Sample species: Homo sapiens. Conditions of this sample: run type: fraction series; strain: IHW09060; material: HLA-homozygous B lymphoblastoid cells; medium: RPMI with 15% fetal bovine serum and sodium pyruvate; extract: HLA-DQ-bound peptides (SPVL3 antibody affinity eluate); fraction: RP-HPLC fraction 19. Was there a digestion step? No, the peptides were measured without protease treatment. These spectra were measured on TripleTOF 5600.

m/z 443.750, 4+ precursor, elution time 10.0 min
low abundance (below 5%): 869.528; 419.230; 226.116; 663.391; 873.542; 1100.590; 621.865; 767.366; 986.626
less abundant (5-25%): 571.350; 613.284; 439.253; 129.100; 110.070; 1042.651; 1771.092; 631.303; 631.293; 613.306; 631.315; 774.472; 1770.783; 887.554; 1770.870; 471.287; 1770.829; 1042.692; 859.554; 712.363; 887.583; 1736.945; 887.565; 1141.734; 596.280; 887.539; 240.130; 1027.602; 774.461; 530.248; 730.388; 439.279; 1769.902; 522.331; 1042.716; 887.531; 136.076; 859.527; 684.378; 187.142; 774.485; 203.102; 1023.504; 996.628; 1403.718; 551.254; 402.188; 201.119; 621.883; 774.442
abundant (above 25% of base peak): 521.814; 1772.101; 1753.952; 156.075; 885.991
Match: GSKEQTVTIRFQKLH [0.99]
Modified residues: none
Explained intensity: 38%
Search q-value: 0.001
Protein: Low-density lipoprotein receptor-related protein 10 (LRP10, Q7Z4F1)
Protein positions: 63-77
Neutral mass: 1770.971 Da
Peak annotations: 110.07 -> Imm-H, 156.08 -> y1+, 402.19 -> b4+, 439.25 -> p-H2O++++, 471.29 -> y7++, 521.81 -> y8++, 530.25 -> b5+, 571.35 -> y9++, 613.28 -> b6-H2O+, 621.87 -> y10++, 631.30 -> b6+, 712.36 -> b7-H2O+, 730.39 -> b7+, 1042.65 -> y8+, 1100.59 -> b10+